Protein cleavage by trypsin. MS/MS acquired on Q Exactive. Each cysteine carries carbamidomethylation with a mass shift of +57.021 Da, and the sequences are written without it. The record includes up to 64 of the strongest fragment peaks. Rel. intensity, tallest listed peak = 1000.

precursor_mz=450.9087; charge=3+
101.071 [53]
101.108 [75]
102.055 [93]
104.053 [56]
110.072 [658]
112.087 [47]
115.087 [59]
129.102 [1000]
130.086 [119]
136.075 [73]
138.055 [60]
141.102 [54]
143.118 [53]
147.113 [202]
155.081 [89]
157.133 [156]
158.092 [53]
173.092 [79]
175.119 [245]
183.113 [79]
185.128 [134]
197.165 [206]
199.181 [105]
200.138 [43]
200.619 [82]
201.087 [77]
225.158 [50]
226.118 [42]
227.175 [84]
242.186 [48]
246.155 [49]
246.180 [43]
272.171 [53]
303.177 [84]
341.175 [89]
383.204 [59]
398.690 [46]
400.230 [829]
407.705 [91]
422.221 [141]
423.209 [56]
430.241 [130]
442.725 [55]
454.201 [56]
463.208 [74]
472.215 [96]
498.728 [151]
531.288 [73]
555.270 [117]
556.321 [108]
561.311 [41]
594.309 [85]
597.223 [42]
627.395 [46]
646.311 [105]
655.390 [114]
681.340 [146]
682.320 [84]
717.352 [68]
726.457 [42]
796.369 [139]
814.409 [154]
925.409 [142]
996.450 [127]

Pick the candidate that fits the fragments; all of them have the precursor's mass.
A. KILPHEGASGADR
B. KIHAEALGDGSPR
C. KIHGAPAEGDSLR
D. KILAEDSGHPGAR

Selected: D, KILAEDSGHPGAR.

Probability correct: 0.99
Interpreted peaks: 400.230 is y4; 110.072 is imm. H; 175.119 is y1; 157.133 is int LA-CO; 498.728 is y10^2; 681.340 is y7; 925.409 is y9; 796.369 is y8; 185.128 is int LA; 996.450 is y10; 555.270 is y11^2; 199.181 is int IL-CO; 102.055 is imm. E; 341.175 is y7^2; 155.081 is int PG; 594.309 is y6; 227.175 is int IL; 303.177 is y3; 200.619 is y4^2; 173.092 is int AE-CO; 201.087 is int AE; 101.108 is a1; 463.208 is y9^2; 383.204 is y4-NH3; 454.201 is y9-H2O^2; 158.092 is y1-NH3; 225.158 is b2-NH3; 246.155 is y2; 242.186 is b2; 112.087 is imm. R-NH3; 398.690 is y8^2; 226.118 is int PGA